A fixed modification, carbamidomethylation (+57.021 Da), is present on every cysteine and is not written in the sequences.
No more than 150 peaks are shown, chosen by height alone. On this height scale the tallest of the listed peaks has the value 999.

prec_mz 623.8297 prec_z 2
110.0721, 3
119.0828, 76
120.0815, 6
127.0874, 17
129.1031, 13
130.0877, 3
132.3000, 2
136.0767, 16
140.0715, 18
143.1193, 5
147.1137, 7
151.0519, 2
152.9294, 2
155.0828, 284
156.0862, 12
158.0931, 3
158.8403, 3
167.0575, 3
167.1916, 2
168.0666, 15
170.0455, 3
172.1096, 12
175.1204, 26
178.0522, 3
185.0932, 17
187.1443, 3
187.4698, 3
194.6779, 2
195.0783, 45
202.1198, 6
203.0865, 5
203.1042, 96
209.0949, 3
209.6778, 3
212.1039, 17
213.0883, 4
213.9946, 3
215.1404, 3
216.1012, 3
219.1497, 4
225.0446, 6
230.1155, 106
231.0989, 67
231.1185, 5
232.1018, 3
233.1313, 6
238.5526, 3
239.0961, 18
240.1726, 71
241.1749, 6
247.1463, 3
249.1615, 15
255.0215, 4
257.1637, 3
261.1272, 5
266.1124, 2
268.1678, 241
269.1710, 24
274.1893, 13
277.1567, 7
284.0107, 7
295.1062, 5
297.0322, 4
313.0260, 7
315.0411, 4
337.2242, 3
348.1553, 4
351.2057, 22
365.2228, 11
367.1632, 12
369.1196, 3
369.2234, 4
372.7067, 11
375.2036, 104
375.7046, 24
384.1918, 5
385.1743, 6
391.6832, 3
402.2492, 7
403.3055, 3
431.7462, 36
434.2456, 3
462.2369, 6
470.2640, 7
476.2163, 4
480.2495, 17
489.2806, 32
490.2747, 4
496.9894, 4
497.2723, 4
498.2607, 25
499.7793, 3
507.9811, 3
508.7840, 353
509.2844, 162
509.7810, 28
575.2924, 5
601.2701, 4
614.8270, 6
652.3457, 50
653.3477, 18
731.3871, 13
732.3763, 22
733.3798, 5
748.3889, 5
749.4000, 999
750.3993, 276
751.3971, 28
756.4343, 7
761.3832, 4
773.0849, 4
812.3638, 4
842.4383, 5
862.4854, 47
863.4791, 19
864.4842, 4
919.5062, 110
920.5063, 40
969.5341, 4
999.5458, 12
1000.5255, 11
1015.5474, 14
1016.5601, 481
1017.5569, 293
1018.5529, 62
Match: TQ[+0.9840]PGLPYSQVR (99%)
Elemental formula: C55H87N15O18; Monoisotopic mass: 1245.6354 Da; Cleavages seen: 9 of 10; Protein: Neutrophil cytosol factor 2 (NCF2, P19878); Location: 366-376; Measured neutral mass: 1245.645 Da; Order not fixed by the main ion series: T1-Q2
Interpreted peaks: 749.4000 -> y6 | 1016.5601 -> y9 | 508.7840 -> y9(2+) | 1017.5569 -> y9 isotope | 155.0828 -> internal PG | 750.3993 -> y6 isotope | 268.1678 -> internal PGL | 509.2844 -> y9(2+) isotope | 919.5062 -> y8 | 375.2036 -> y6(2+) | 203.1042 -> a2 | 231.0989 -> b2 | 1018.5529 -> y9 2nd isotope | 652.3457 -> y5 | 862.4854 -> y7 | 920.5063 -> y8 isotope | 431.7462 -> y7(2+) | 489.2806 -> y4 | 751.3971 -> y6 2nd isotope | 509.7810 -> y9(2+) 2nd isotope | 175.1204 -> y1 | 498.2607 -> b5 | 269.1710 -> internal PGL isotope | 375.7046 -> y6(2+) isotope | 732.3763 -> y6-NH3 | 653.3477 -> y5 isotope | 127.0874 -> internal PG-CO | 480.2495 -> b5-H2O | 136.0767 -> imm Y | 731.3871 -> y6-H2O | 274.1893 -> y2 | 156.0862 -> internal PG isotope | 367.1632 -> b4-H2O | 365.2228 -> internal PGLP | 470.2640 -> a5 | 402.2492 -> y3 | 614.8270 -> precursor-H2O(2+) | 233.1313 -> internal PY-CO | 385.1743 -> b4 | 261.1272 -> internal PY | 733.3798 -> y6-NH3 isotope | 476.2163 -> internal PYSQ | 213.0883 -> b2-H2O | 348.1553 -> internal PYS | 158.0931 -> y1-NH3 | 499.7793 -> y9-H2O(2+) | 232.1018 -> b2 isotope | 257.1637 -> y2-NH3 | 216.1012 -> internal SQ

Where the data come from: The material is from Homo sapiens. Peptides were generated by digestion with trypsin. Fragmentation by HCD.